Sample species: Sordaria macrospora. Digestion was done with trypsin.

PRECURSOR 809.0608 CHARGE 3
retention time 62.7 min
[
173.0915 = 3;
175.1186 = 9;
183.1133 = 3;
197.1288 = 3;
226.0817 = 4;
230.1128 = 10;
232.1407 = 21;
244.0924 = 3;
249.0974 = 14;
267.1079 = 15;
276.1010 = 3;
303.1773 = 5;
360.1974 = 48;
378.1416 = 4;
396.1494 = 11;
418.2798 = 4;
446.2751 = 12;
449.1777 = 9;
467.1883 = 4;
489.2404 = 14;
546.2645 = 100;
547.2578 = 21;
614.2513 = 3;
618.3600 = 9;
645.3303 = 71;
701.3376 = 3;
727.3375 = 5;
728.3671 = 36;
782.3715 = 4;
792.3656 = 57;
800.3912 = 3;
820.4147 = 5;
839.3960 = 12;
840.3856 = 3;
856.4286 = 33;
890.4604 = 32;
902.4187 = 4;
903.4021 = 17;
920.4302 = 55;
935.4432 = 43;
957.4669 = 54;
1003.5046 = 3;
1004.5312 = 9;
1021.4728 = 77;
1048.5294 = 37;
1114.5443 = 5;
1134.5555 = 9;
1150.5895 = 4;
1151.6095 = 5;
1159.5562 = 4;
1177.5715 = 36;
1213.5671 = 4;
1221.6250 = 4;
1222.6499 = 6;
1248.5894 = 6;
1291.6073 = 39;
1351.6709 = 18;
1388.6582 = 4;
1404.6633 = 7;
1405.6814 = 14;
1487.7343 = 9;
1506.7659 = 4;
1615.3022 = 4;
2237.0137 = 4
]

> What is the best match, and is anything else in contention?
KFGITASDDLENLTQM[Oxidation]VGEGAGR [99%]

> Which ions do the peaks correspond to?
546.2645 y6
1021.4728 y10
645.3303 y7
792.3656 y8
920.4302 y9
957.4669 y10-CH4SO
360.1974 y4
935.4432 b9
1291.6073 b12
1048.5294 b10
1177.5715 b11
728.3671 y8-CH4SO
856.4286 y9-CH4SO
232.1407 y2
903.4021 y9-NH3
489.2404 y5
446.2751 b4
230.1128 int TQ
175.1186 y1
1487.7343 b14-H2O
618.3600 b6
1134.5555 y11
1248.5894 y12
303.1773 y3
820.4147 b8
226.0817 int EN-H2O
1159.5562 b11-H2O
902.4187 y9-H2O
418.2798 a4
244.0924 int EN
173.0915 int TA
276.1010 int QM[Oxidation]